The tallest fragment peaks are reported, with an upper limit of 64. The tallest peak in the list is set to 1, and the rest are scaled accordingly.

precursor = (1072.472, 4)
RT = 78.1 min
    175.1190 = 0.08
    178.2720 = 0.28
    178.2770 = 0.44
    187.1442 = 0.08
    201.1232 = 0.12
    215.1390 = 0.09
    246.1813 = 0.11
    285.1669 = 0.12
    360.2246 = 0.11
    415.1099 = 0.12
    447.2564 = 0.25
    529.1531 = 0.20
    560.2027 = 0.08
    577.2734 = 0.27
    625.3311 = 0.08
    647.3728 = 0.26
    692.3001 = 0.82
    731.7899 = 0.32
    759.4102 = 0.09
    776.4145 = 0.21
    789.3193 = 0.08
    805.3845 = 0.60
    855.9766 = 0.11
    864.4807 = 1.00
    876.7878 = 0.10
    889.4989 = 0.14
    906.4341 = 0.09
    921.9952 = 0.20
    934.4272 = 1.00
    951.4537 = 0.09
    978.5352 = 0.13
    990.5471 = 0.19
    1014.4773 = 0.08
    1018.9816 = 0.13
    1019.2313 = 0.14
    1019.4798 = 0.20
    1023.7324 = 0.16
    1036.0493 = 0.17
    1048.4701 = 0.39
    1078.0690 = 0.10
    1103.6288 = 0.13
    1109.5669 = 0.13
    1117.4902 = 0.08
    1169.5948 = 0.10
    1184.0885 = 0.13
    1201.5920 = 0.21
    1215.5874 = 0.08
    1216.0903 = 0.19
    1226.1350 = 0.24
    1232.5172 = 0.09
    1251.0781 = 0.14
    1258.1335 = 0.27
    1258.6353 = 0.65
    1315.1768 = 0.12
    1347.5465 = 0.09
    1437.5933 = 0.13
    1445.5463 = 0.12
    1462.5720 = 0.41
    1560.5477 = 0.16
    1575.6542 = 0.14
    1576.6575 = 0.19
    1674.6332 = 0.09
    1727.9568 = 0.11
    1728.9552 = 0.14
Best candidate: RQYEDLENS[Phospho]DDDLLS[Phospho]DM[Oxidation]DIDPLREELTLESLSNVK selected as M+1 99%
Modifications: phosphorylation on S9, phosphorylation on S15 and oxidation on M17
Elemental formula: C172H279N45O76P2S
Theoretical neutral mass: 4284.8546 Da
Matched intensity: 71%
Cleavages seen: 21 of 34
Protein: DNA replication licensing factor MCM2 (MCM2, P29469)
Residues: 156-190
Protein's organism: Saccharomyces cerevisiae
Observed mass: 4285.859 Da (M+1 peak)
Residues whose order the peaks leave open: R1-Q2, Y3-E4, S9-D12, L13-D16, P21-L22, R23-E25, S30-L31, V34-K35
Identified fragments:
* 187.14 = LT-CO internal
* 201.12 = SL internal
* 215.14 = LT internal
* 246.18 = y(2)
* 285.17 = b(2)
* 360.22 = y(3)
* 447.26 = y(4)
* 577.27 = b(4)
* 625.33 = PLREE internal
* 647.37 = y(6)
* 692.30 = b(5)
* 731.79 = b(12)-H3PO4 2+
* 759.41 = y(13) 2+
* 776.41 = y(7)
* 805.38 = b(6)
* 864.48 = y(15) 2+
* 889.50 = y(8)
* 906.43 = a(7)
* 922.00 = y(16) 2+
* 934.43 = b(7)
* 978.54 = y(17) 2+
* 990.55 = y(9)
* 1036.05 = y(18) 2+
* 1048.47 = b(8)
* 1103.63 = y(10)
* 1109.57 = y(19) 2+
* 1117.49 = b(9)-H3PO4
* 1201.59 = y(21)-H3PO4 2+
* 1232.52 = b(10)-H3PO4
* 1258.13 = y(22)-H3PO4 2+
* 1258.64 = y(22)-H3PO4 2+ 13C
* 1462.57 = b(12)-H3PO4
* 1560.55 = b(12)
* 1575.65 = b(13)-H3PO4
* 1576.66 = b(13)-H3PO4 13C
* 1727.96 = y(15)
* 1728.96 = y(15) 13C

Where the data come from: Sampled organism(s): Saccharomyces cerevisiae. Sample conditions: run type: fraction series; material: purified MCM2-7 double hexamer-Sld3/Sld7 protein complex; treatment: BS3 crosslinking; dose: 5 mM BS3; extract: tryptic peptides, size exclusion enriched crosslinked peptides; fraction: SEC fraction 5. Proteolytic enzyme: trypsin. The peptides were measured on Orbitrap Fusion Lumos.